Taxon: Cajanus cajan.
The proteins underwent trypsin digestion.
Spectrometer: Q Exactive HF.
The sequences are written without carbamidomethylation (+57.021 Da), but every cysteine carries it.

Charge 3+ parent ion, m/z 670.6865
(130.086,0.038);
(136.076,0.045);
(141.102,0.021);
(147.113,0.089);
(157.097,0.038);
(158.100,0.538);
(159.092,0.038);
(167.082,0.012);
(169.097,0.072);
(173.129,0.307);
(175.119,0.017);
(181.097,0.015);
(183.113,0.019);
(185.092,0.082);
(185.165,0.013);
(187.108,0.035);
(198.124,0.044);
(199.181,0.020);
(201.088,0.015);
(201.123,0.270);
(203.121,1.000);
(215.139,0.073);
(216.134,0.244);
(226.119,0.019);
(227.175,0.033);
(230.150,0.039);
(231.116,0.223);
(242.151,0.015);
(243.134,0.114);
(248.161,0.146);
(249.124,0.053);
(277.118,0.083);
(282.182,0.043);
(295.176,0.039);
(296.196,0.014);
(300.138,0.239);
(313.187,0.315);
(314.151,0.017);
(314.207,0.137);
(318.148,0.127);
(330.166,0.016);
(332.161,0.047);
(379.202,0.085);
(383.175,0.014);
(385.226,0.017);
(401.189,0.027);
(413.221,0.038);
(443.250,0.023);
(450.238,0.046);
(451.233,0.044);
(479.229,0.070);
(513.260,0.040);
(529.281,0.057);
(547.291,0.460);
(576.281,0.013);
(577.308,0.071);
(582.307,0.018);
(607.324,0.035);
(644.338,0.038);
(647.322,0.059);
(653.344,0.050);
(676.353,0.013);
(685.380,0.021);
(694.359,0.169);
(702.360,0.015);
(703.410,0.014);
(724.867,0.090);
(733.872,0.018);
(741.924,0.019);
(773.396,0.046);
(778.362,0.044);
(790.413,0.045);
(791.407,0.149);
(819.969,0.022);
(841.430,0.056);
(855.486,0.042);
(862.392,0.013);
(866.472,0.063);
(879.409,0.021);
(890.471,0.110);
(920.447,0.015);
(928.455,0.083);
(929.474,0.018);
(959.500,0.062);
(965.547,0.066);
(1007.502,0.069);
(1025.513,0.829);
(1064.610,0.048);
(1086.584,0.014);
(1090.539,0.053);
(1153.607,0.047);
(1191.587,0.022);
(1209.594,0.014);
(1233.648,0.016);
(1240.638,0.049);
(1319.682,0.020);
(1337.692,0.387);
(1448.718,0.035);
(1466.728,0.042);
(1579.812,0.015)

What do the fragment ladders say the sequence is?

Precursor at m/z 670.6865 and 3+, hence neutral mass 2009.038 Da.

y ladder as read from the C-terminus, with water plus a proton (19.018) as the base:
y1 147.113: +128.095 = K
y2 248.161: +101.048 = T
y3 379.202: +131.041 = M
y4 450.238: +71.036 = A
y5 547.291: +97.053 = P
y6 694.359: +147.068 = F
y7 841.430: +147.071 = F
y8 928.455: +87.025 = S
y9 1025.513: +97.058 = P
y10 1153.607: +128.094 = K
y11 1240.638: +87.031 = S
y12 1337.692: +97.054 = P
y13 1466.728: +129.036 = E
y14 1579.812: +113.084 = L/I
Final y -> MH+: 430.23 = a gap that this step does not resolve

b series, N-terminal residue first, counted from a proton (1.007):
b2 231.116: +230.109 = a gap that may be E + T, or M + V (this step gives no order)
b3 318.148: +87.032 = S

b 318.148 plus y 1579.812 differs from the neutral mass plus two protons by 113.09 = L/I

These steps get as far as <gap 230.109>SLLEPSKPSFFPAMTK, leaving the gaps open. L = Leu or Ile.

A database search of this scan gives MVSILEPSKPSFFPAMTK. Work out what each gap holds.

230.109: MV, 230.109 by calculation
Peptide mass: 2009.037 Da (calculated).

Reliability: secure
Fragment matches:
130.086  y1-NH3
141.102  internal-PA-CO
147.113  y1
157.097  internal-PS-CO
167.082  internal-PS-H2O
169.097  internal-PA
173.129  internal-SI-CO
181.097  y3-H2O 2+
183.113  internal-SI-H2O
185.092  internal-PS
187.108  internal-VS
198.124  internal-SK-H2O
199.181  internal-IL-CO
201.123  internal-SI
203.121  a2
215.139  internal-LE-CO
216.134  internal-SK
227.175  internal-IL
230.150  y2-H2O
231.116  b2
243.134  internal-LE
248.161  y2
295.176  internal-PSK-H2O
296.196  internal-SIL-H2O
300.138  b3-H2O
313.187  internal-PSK
314.151  internal-PSF-H2O
314.207  internal-SIL
318.148  b3
332.161  internal-PSF
379.202  y3
413.221  b4-H2O
443.250  internal-SILE
450.238  y4
479.229  internal-PSFF
513.260  y9 2+
529.281  y5-H2O
547.291  y5
576.281  internal-PSFFP
577.308  y10 2+
644.338  internal-PSKPSF
647.322  internal-PSFFPA
676.353  y6-H2O
694.359  y6
724.867  y13-H2O 2+
733.872  y13 2+
790.413  y14 2+
841.430  y7
890.471  y16 2+
928.455  y8
1007.502  y9-H2O
1025.513  y9
1153.607  y10
1240.638  y11
1319.682  y12-H2O
1337.692  y12
1448.718  y13-H2O
1466.728  y13
1579.812  y14